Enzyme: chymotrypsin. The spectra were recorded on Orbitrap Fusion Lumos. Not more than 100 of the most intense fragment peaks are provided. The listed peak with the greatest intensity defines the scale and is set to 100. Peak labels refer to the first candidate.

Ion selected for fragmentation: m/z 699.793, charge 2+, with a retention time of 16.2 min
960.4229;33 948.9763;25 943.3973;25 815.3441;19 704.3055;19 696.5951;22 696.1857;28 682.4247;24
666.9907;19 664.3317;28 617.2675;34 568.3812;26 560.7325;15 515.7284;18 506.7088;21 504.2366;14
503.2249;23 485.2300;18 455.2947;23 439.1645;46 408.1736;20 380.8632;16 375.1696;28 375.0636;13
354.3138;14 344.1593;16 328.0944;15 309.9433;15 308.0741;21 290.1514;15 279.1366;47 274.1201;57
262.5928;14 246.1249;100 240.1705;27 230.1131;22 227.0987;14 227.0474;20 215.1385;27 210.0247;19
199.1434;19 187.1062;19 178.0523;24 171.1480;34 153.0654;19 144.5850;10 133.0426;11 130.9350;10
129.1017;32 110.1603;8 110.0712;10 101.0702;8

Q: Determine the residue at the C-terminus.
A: Residue: leucine or isoleucine (L/I).

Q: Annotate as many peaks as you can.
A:
279.1366 → y2
439.1645 → y3
274.1201 → b2
375.1696 → b3
503.2249 → b4
617.2675 → b5
704.3055 → b6
960.4229 → b8
215.1385 → y2-CH4SO
815.3441 → b7-NH3
943.3973 → b8-NH3
133.0426 → a1
246.1249 → a2
101.0702 → imm. Q

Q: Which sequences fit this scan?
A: C(+57.02)ITQNSQQC(+57.02)M(+15.99)L, high

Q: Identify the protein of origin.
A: Acrosomal protein SP-10 (ACRV1, P26436), residues 209 to 219.